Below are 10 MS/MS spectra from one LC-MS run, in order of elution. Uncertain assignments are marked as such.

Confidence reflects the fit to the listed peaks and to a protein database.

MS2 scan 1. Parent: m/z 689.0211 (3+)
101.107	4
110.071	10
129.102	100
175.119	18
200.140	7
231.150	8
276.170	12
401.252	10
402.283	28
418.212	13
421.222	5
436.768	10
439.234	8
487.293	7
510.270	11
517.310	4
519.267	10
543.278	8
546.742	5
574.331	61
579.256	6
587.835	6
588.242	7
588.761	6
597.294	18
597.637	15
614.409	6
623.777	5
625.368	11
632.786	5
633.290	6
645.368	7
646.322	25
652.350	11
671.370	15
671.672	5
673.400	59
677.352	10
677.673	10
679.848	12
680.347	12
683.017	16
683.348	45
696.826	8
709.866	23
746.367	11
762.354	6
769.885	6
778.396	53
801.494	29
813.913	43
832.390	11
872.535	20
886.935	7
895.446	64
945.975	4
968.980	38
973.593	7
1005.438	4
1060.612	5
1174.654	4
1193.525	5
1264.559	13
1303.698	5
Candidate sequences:
#1 KFYAHDENSTAKVGDKVR (secure, 99%)
Modified residues: none
Theoretical neutral mass: 2064.0389 Da
Organism: Akkermansia muciniphila
Observed mass: 2064.041 Da
Marked peaks: y1 at 175.119; y3 at 402.283; y4 at 517.310; y5 at 574.331; y6 at 673.400; y7 at 801.494; y7^2 at 401.252; y8 at 872.535; y8^2 at 436.768; y9^2 at 487.293; y10 at 1060.612; y11 at 1174.654; y11^2 at 587.835; y12 at 1303.698; y12^2 at 652.350; y13^2 at 709.866; y14^2 at 778.396; y15^2 at 813.913; y16^2 at 895.446; y17^2 at 968.980; y17^3 at 646.322; b2 at 276.170; b3 at 439.234; b4 at 510.270; b6 at 762.354; b8 at 1005.438; b9^2 at 546.742; b10 at 1193.525; b11 at 1264.559; b11^2 at 632.786; b12^2 at 696.826; b13^2 at 746.367; b15^2 at 832.390; b17^2 at 945.975; y14-17^2 at 769.885; y16-17^2 at 886.935; b3-18 at 421.222; b11-18^2 at 623.777; a1 at 101.107; precursor-18^3 at 683.017; precursor-17^3 at 683.348; int. AK at 200.140; immonium H at 110.071; b11^2 M+1 at 633.290

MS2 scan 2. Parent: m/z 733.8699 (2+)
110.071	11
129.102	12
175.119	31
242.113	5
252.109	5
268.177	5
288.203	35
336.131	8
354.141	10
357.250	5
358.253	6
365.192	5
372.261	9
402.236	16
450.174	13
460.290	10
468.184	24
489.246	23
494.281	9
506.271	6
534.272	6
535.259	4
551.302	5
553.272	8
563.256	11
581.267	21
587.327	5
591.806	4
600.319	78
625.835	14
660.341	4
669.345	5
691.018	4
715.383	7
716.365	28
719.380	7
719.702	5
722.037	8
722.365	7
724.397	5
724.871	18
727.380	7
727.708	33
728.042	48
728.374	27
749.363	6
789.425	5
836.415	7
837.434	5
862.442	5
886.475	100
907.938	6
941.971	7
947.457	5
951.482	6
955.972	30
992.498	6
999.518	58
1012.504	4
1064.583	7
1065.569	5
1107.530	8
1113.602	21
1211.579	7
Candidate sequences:
#1 ESHNLPTTGQLNR (secure, 99%)
Modified residues: none
Theoretical neutral mass: 1465.7274 Da
Organism: Akkermansia muciniphila
Observed mass: 1465.725 Da
Marked peaks: y1 at 175.119; y5 at 587.327; y7 at 789.425; y8 at 886.475; y10 at 1113.602; y11^2 at 625.835; y12^2 at 669.345; b3 at 354.141; b4 at 468.184; b5 at 581.267; y12-18^2 at 660.341; b3-18 at 336.131; b4-18 at 450.174; b5-18 at 563.256; a5 at 553.272; precursor-18^2 at 724.871; int. HNL at 365.192; immonium H at 110.071

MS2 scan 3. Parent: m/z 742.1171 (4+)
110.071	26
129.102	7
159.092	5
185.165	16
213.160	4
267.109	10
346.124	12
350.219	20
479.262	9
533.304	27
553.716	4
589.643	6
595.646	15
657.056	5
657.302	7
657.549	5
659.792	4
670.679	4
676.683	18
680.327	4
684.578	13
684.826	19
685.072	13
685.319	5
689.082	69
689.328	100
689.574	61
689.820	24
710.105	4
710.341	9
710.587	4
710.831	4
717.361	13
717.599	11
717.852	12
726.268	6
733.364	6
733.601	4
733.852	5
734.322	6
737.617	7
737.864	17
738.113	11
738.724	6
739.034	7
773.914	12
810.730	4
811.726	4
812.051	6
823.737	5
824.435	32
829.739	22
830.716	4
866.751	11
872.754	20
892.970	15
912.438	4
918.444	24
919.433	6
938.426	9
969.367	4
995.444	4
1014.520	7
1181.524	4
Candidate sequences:
#1 VIHEGTDADGWHTLTVRAEAGTDTREK (probable, 90%)
Modified residues: none
Theoretical neutral mass: 2964.4326 Da
Organism: Akkermansia muciniphila
Observed mass: 2964.439 Da
Marked peaks: y4 at 533.304; y13^2 at 717.361; y14^2 at 773.914; y15^2 at 824.435; y16^2 at 892.970; y16^3 at 595.646; y18^2 at 1014.520; y18^3 at 676.683; y22^3 at 810.730; y23^3 at 829.739; y24^3 at 872.754; y25^3 at 918.444; y25^4 at 689.082; b2 at 213.160; b3 at 350.219; b4 at 479.262; b9 at 938.426; b10 at 995.444; b11 at 1181.524; b12^2 at 659.792; b23^3 at 811.726; y1-18 at 129.102; a2 at 185.165; precursor-18^4 at 737.617; precursor-17^4 at 737.864; int. HE at 267.109; immonium H at 110.071; immonium W at 159.092; y25^4 M+1 at 689.328; y25^4 M+2 at 689.574; y25^4 M+3 at 689.820; precursor-17^4 M+1 at 738.113

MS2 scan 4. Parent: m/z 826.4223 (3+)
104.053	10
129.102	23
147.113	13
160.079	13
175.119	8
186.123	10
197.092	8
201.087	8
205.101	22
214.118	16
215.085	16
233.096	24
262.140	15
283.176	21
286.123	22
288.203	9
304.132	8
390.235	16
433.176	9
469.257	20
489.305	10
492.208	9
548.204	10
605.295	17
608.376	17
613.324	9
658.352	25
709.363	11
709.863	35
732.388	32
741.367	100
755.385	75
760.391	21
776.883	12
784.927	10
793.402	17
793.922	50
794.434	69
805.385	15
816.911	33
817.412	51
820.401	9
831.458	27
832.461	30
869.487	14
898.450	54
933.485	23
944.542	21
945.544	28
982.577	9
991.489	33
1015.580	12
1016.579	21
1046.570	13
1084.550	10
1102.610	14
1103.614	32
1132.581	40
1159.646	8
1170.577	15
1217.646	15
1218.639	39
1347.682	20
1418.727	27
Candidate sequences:
#1 VNPGKWPLNMDKKDQTTEFTK (probable, 90%)
Modified residues: none
Theoretical neutral mass: 2476.2420 Da
Organism: Akkermansia muciniphila
Observed mass: 2476.245 Da
Marked peaks: y1 at 147.113; y10^2 at 613.324; y15^2 at 898.450; y16^2 at 991.489; y19^2 at 1132.581; y19^3 at 755.385; y20^3 at 793.402; b2 at 214.118; y1-18 at 129.102; b2-17 at 197.092; a2 at 186.123; a3 at 283.176; immonium M at 104.053
Further peaks fit a co-eluting peptide: MTAEDSALVNEVKDK, 2+, precursor 825.41. Ions: b2 at 233.096; y2 at 262.140; b3 at 304.132; y3 at 390.235; b4 at 433.176; y4 at 489.305; b5 at 548.204; y6 at 732.388; y7 at 831.458; y8 at 944.542; y9 at 1015.580; y10 at 1102.610

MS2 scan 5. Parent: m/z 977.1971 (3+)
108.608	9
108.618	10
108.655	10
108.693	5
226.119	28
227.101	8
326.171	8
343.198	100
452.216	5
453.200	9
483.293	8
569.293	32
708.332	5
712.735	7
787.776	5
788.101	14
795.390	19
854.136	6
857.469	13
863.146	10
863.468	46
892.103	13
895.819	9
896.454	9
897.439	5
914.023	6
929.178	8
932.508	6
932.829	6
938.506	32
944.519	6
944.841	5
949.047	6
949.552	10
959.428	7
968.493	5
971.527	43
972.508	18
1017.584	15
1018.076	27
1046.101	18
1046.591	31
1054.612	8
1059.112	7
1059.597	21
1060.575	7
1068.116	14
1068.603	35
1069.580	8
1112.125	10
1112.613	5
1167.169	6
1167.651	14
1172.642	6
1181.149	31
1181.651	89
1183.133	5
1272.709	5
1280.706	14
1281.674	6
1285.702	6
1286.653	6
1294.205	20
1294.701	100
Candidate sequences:
#1 GYMLKDRLLRPANVVVAHTPEPEPQV (uncertain, 60%)
Observed mass: 2928.569 Da
Marked peaks: y3 at 343.198; y5 at 569.293; y7 at 795.390; y8 at 896.454; b6 at 708.332; b17^2 at 949.047; b18^2 at 1017.584; b19^2 at 1068.116; b21^2 at 1181.149; b23^2 at 1294.205; y3-17 at 326.171; y23-18^2 at 1280.706; b19-18^2 at 1059.112; b19-17^2 at 1059.597; b21-17^2 at 1172.642; b23-17^2 at 1285.702; precursor-17^3 at 971.527; int. PEPQ at 452.216; int. PEPE at 453.200; b17^2 M+1 at 949.552

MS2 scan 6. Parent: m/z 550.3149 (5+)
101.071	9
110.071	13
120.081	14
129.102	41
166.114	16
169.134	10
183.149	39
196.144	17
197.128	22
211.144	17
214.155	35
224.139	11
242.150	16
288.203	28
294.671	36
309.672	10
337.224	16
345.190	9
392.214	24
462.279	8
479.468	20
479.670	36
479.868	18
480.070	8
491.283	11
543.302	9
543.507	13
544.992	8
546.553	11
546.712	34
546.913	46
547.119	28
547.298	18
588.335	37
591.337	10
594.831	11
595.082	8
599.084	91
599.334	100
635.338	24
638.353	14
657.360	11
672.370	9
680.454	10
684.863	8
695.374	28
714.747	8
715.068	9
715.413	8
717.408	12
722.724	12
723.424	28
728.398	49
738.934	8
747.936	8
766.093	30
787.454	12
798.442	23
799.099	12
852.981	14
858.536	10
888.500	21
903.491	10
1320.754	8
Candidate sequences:
#1 QILPIVNGHAMQPLRLYSKPVTSGK (secure, 99%)
Modified residues: none
Theoretical neutral mass: 2746.5316 Da
Organism: Akkermansia muciniphila
Observed mass: 2746.538 Da
Marked peaks: y4 at 392.214; y5 at 491.283; y6 at 588.335; y6^2 at 294.671; y13^2 at 723.424; y14^2 at 787.454; y15^2 at 852.981; y16^2 at 888.500; y17^3 at 638.353; y18^3 at 657.360; y19^3 at 695.374; y20^3 at 728.398; y21^3 at 766.093; y22^3 at 798.442; y22^5 at 479.468; b2 at 242.150; y1-18 at 129.102; b2-18 at 224.139; b3-18 at 337.224; a1 at 101.071; a2 at 214.155; precursor-18^5 at 546.712; precursor-17^5 at 546.913; immonium H at 110.071; y22^5 M+1 at 479.670; y22^5 M+2 at 479.868; y22^5 M+3 at 480.070

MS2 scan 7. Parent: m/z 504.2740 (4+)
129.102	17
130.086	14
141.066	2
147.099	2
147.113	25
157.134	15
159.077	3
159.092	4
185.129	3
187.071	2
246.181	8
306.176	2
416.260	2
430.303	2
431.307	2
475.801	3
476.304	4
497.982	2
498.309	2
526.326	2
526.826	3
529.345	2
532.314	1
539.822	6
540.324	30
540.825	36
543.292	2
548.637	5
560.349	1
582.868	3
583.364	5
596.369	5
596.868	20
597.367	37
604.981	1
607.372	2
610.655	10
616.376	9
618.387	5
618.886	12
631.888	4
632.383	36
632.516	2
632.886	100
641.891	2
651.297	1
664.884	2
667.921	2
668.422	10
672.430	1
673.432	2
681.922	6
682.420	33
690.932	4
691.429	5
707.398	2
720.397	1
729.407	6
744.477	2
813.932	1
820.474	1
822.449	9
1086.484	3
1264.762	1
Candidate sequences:
#1 AIGEWEDRLAEKSLLQR (probable, 90%)
Modified residues: none
Theoretical neutral mass: 2013.0643 Da
Organism: Akkermansia muciniphila
Observed mass: 2013.067 Da
Marked peaks: y3 at 416.260; y4 at 529.345; y5 at 616.376; y6 at 744.477; y10^2 at 607.372; y11^2 at 664.884; y12^2 at 729.407; y13^2 at 822.449; y13^3 at 548.637; y15^3 at 610.655; b2 at 185.129; y12-18^2 at 720.397; y13-17^2 at 813.932; a2 at 157.134; immonium W at 159.092

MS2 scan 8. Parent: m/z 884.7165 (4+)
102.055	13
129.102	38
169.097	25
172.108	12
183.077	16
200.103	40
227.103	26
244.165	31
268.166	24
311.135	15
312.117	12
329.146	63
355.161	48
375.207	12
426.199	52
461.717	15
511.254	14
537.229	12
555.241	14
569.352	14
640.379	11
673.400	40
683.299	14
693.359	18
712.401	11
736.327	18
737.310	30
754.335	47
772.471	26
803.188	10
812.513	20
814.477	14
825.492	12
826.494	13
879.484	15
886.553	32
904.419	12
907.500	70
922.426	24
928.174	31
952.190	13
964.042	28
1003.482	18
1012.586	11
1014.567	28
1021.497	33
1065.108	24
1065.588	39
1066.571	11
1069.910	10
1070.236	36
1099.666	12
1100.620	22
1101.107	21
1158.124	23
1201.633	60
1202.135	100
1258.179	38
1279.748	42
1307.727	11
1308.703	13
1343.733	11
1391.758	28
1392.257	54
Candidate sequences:
#1 QAEPEQAPAVISDATTIGEGYKPAVAEPKLVMPK (secure, 99%)
Modified residues: none
Theoretical neutral mass: 3534.8280 Da
Organism: Akkermansia muciniphila
Observed mass: 3534.837 Da
Marked peaks: y2 at 244.165; y3 at 375.207; y7 at 812.513; y9 at 1012.586; y12 at 1279.748; y12^2 at 640.379; y15^2 at 814.477; y17^2 at 907.500; y18^2 at 964.042; y19^2 at 1014.567; y21^2 at 1100.620; y22^2 at 1158.124; y23^2 at 1201.633; y24^2 at 1258.179; y25^2 at 1307.727; y27^2 at 1391.758; y27^3 at 928.174; y31^3 at 1069.910; b2 at 200.103; b3 at 329.146; b4 at 426.199; b5 at 555.241; b6 at 683.299; b7 at 754.335; b9 at 922.426; b10 at 1021.497; y1-18 at 129.102; b2-17 at 183.077; b3-18 at 311.135; b3-17 at 312.117; b5-18 at 537.229; b7-18 at 736.327; b7-17 at 737.310; b9-18 at 904.419; b10-18 at 1003.482; a2 at 172.108; int. AP at 169.097; int. EP at 227.103; int. PAV at 268.166; int. PEQ at 355.161; int. PKLVM at 569.352; immonium E at 102.055; y31^3 M+1 at 1070.236; y23^2 M+1 at 1202.135; y27^2 M+1 at 1392.257

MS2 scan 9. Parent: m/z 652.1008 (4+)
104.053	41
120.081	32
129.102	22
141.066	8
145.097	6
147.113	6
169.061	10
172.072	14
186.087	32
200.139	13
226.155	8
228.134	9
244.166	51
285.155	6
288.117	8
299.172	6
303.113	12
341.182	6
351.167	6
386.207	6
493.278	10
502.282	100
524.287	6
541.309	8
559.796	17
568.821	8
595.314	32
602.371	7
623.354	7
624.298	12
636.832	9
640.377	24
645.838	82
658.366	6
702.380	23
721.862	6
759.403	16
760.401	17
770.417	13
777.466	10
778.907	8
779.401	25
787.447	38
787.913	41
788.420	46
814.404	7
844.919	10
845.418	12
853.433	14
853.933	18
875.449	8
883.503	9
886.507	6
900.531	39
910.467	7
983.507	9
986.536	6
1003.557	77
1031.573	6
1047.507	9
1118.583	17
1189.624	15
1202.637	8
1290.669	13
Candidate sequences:
#1 ANLNKVFLMGNLTADPELRYTPK (secure, 99%)
Modified residues: none
Theoretical neutral mass: 2604.3734 Da
Organism: Akkermansia muciniphila
Observed mass: 2604.374 Da
Marked peaks: y1 at 147.113; y2 at 244.166; y6 at 777.466; y8 at 1003.557; y8^2 at 502.282; y9 at 1118.583; y9^2 at 559.796; y10 at 1189.624; y10^2 at 595.314; y11 at 1290.669; y11^2 at 645.838; y12^2 at 702.380; y13^2 at 759.403; y14^2 at 787.913; y15^2 at 853.433; y17^2 at 983.507; b2 at 186.087; b3 at 299.172; b5 at 541.309; b6 at 640.377; b7 at 787.447; b8 at 900.531; b9 at 1031.573; b11 at 1202.637; b12^2 at 658.366; y1-18 at 129.102; y2-18 at 226.155; y8-17 at 986.536; y8-18^2 at 493.278; y11-18^2 at 636.832; y14-18^2 at 778.907; y14-17^2 at 779.401; y15-17^2 at 844.919; b2-17 at 169.061; b5-17 at 524.287; b6-17 at 623.354; b7-17 at 770.417; b8-17 at 883.503; int. GN at 172.072; int. NL-28 at 200.139; int. NL at 228.134; int. GNL at 285.155; int. TAD at 288.117; int. MGN at 303.113; int. PELRYT at 760.401; immonium M at 104.053; immonium F at 120.081; y14^2 M+1 at 788.420; y15-17^2 M+1 at 845.418; y15^2 M+1 at 853.933

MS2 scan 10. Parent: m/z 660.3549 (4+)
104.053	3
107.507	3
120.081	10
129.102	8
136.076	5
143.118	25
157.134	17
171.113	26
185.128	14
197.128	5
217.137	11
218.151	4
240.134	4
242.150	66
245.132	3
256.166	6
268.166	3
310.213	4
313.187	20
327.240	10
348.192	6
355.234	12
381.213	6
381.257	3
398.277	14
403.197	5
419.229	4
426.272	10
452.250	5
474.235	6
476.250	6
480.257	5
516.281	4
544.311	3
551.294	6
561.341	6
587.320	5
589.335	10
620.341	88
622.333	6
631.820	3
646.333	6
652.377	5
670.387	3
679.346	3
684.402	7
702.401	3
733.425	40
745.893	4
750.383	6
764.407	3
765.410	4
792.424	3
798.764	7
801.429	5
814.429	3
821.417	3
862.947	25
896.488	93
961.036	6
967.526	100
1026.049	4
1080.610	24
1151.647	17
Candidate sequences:
#1 MLTGGKNVIPHAVRDVADAAAAFSAR (probable, 90%)
Modified residues: none
Theoretical neutral mass: 2637.3809 Da
Organism: Akkermansia muciniphila
Observed mass: 2637.390 Da
Marked peaks: y4 at 480.257; y5 at 551.294; y6 at 622.333; y8 at 764.407; y15^2 at 745.893; y16^2 at 814.429; y17^2 at 862.947; y20^2 at 1026.049; y24^3 at 798.764; b2 at 245.132; b4 at 403.197; b8 at 801.429; b17^3 at 587.320; b9-18 at 896.488; a2 at 217.137; int. VIP at 310.213; immonium M at 104.053; immonium F at 120.081

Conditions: Derived from Akkermansia muciniphila ATCC BAA-835. Recorded for this sample: strain: MucT (ATCC BAA-835); material: cells; medium: basal medium; treatment: vehicle control; time: 21 h. Digestion of the proteins employed trypsin. Acquisition: HCD on Orbitrap Exploris 480.